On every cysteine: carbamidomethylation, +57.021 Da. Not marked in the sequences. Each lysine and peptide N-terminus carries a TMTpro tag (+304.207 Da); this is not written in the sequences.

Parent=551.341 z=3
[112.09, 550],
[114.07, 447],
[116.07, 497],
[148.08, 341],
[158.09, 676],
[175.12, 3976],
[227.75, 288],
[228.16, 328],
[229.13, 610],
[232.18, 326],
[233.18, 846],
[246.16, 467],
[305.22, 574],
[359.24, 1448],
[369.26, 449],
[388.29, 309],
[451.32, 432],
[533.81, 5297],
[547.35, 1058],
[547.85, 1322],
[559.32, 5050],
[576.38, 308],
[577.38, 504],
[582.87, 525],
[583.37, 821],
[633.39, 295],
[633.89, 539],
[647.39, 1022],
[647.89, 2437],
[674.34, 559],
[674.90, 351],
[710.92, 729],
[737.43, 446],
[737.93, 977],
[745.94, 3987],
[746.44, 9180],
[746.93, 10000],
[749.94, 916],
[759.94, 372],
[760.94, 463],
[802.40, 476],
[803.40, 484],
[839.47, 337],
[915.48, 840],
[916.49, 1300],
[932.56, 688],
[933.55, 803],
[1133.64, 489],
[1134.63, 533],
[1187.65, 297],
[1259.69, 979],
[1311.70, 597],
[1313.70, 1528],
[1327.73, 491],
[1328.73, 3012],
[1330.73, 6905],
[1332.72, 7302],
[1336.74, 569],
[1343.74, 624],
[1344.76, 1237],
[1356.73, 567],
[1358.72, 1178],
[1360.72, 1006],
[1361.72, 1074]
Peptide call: KLQDAEIAR 90%
PTMs: only the fixed ones | Matched intensity: 21% | Bonds covered: 8 of 8 | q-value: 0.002 | Taxon: Homo sapiens | Specificity: one end was not made by the enzyme
What each peak is: {"imm(R-17)": 112.09, "y1-17": 158.09, "y1": 175.12, "y2-17": 229.13, "y2": 246.16, "tag ion": 305.22, "y3": 359.24, "b1^2+": 369.26, "b4^2+": 547.35, "b4^2+ M+1": 547.85, "y5": 559.32, "b5^2+": 582.87, "b6^2+": 647.39, "y6": 674.34, "y7": 802.40, "y8": 915.48}

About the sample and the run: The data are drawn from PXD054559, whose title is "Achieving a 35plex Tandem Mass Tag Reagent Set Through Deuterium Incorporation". Sample origin: Homo sapiens. The sample: material: cells. The protein sample was treated with trypsin for digestion. Note that fragmentation was by HCD.